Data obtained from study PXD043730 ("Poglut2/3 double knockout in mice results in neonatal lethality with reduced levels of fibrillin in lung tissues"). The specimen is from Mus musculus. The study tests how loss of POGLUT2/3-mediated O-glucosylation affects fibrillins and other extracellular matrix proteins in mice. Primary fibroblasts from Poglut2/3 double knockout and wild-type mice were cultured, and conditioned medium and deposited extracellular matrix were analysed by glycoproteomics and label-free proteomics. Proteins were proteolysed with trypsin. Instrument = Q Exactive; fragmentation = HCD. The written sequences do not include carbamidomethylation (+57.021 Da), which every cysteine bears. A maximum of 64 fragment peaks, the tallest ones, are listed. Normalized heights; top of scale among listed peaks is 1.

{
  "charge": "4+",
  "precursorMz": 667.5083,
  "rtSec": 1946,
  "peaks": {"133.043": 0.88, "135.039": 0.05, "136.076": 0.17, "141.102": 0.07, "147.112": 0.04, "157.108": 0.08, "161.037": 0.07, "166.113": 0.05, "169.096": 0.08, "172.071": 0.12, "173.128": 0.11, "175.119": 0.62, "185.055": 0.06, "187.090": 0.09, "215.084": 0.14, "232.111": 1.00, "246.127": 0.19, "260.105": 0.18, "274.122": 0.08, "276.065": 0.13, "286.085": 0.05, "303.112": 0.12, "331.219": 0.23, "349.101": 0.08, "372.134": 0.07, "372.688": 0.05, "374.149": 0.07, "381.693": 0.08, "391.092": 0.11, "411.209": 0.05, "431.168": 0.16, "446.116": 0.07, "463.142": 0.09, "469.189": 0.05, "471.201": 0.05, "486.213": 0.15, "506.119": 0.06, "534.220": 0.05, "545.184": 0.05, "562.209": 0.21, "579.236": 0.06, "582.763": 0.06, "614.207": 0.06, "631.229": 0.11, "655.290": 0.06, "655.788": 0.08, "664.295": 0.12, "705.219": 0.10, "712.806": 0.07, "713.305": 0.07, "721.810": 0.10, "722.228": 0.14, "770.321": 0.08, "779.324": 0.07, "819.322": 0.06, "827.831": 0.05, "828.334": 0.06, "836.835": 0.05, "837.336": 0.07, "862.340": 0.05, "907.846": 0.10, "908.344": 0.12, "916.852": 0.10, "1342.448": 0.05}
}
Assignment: CVNGMCICDDDYTGEDCRDRR (99%)
PTMs: only the fixed ones
Elemental formula: C100H159N35O41S5
Precursor error: +0.2 ppm
Intensity explained: 78%
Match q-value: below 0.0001
Protein: Tenascin (Tnc, Q80YX1)
Protein positions: 480-500
Neutral mass: 2666.004 Da
Order taken from the database: C1-V2, C6-I7, T13-D16, C17-D19
Fragment annotation:
- 133.04: a1
- 136.08: Imm-Y
- 157.11: y1-H2O
- 166.11: y2^2
- 172.07: int(NG)
- 175.12: y1
- 232.11: a2
- 246.13: int(CI-CO)
- 260.11: b2
- 274.12: int(CI)
- 276.07: int(CD)
- 303.11: int(NGM)
- 331.22: y2
- 349.10: int(GMC)
- 372.69: y5-H2O^2
- 374.15: b3
- 381.69: y5^2
- 391.09: int(CDD)
- 431.17: b4
- 463.14: int(NGMC)
- 506.12: int(CDDD)
- 534.22: a5
- 545.18: b5-NH3
- 562.21: b5
- 582.76: y9^2
- 655.29: y10-H2O^2
- 655.79: y10-NH3^2
- 664.30: y10^2
- 705.22: b6-NH3
- 712.81: y11-H2O^2
- 713.31: y11-NH3^2
- 721.81: y11^2
- 770.32: y12-H2O^2
- 779.32: y12^2
- 827.83: y13-H2O^2
- 828.33: y13-H2O^2 M+1
- 836.84: y13^2
- 837.34: y13^2 M+1
- 907.85: y14-H2O^2
- 908.34: y14-NH3^2
- 916.85: y14^2